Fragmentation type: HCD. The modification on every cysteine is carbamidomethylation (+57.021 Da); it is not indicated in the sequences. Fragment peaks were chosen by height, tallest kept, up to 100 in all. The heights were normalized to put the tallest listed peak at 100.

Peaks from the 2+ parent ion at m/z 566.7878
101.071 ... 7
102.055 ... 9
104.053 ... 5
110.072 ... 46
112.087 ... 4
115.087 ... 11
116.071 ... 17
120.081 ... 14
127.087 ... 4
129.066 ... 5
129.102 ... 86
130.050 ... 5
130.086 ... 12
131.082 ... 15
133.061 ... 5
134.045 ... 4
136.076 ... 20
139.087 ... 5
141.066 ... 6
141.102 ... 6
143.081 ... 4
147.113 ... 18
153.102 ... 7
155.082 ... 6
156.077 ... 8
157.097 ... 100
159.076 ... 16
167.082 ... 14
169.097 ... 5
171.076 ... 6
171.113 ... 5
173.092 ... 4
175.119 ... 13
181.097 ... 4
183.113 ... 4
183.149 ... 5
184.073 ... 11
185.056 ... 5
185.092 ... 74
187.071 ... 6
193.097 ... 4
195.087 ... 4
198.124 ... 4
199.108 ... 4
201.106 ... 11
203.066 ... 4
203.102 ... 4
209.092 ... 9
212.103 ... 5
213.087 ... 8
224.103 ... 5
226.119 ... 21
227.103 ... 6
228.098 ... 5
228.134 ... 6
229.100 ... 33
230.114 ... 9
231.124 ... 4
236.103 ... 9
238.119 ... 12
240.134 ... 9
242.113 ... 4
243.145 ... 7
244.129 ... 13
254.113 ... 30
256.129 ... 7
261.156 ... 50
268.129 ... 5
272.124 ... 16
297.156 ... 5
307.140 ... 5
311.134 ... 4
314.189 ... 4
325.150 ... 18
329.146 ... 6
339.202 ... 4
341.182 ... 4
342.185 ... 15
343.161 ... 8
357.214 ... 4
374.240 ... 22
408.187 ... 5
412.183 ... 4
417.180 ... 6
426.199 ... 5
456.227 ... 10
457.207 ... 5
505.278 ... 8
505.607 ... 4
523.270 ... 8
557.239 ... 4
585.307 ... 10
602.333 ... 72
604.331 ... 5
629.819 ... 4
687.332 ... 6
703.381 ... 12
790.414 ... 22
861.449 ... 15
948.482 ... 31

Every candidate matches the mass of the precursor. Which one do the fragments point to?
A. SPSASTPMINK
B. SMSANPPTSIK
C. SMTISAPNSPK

The peptide is SPSASTPMINK (A). Match counts for b and y ions: 13 for A, 2 for B and 2 for C.

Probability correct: 99%
Assignments:
- 104.053: immonium M
- 129.102: y1-H2O
- 130.086: y1-NH3
- 131.082: int. SA-CO
- 141.066: int. SA-H2O
- 147.113: y1
- 157.097: a2
- 159.076: int. SA
- 167.082: b2-H2O
- 171.113: int. TP-CO
- 181.097: int. TP-H2O
- 185.092: b2
- 199.108: int. TP
- 201.106: int. PM-CO
- 228.134: int. IN
- 229.100: int. PM
- 238.119: int. PSA-H2O
- 243.145: y2-H2O
- 244.129: a3
- 254.113: b3-H2O
- 256.129: int. PSA
- 261.156: y2
- 272.124: b3
- 325.150: b4-H2O
- 342.185: int. PMI
- 343.161: b4
- 357.214: y3-NH3
- 374.240: y3
- 412.183: b5-H2O
- 417.180: int. STPM
- 456.227: int. PMIN
- 505.278: y4
- 523.270: y10++
- 585.307: y5-NH3
- 602.333: y5
- 703.381: y6
- 790.414: y7
- 861.449: y8
- 948.482: y9